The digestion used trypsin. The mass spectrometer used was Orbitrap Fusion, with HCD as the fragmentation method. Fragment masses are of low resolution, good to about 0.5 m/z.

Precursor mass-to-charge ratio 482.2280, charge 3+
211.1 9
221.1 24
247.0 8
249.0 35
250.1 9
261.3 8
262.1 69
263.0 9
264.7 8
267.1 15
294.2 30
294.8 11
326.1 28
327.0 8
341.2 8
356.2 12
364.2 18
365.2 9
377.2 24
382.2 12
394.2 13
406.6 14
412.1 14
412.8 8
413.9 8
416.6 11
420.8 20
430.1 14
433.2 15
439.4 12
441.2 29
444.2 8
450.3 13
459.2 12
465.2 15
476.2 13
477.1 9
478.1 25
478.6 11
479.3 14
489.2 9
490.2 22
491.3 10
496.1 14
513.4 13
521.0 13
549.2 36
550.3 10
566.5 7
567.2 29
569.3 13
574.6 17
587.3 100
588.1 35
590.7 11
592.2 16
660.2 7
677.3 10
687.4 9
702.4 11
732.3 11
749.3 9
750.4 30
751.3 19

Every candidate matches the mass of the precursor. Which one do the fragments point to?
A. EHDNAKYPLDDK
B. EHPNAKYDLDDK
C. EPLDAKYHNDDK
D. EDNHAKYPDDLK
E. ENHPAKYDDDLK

Chosen: A (EHDNAKYPLDDK). Matching b and y ions: 15 for A, 10 for B, 6 for C, 10 for D and 5 for E.

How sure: 99%
Explained peaks: b4²⁺ or b2-H2O (249.0) | y2 (262.1) | b2 (267.1) | y3 (377.2) | b3 (382.2) | y4 (490.2) | y4 13C (491.3) | b4 (496.1) | b5-H2O (549.2) | b5-H2O 13C (550.3) | b5 (567.2) | y5-H2O (569.3) | y5 (587.3) | y5 13C (588.1) | b10²⁺ (592.2) | y6 (750.4) | y6 13C (751.3)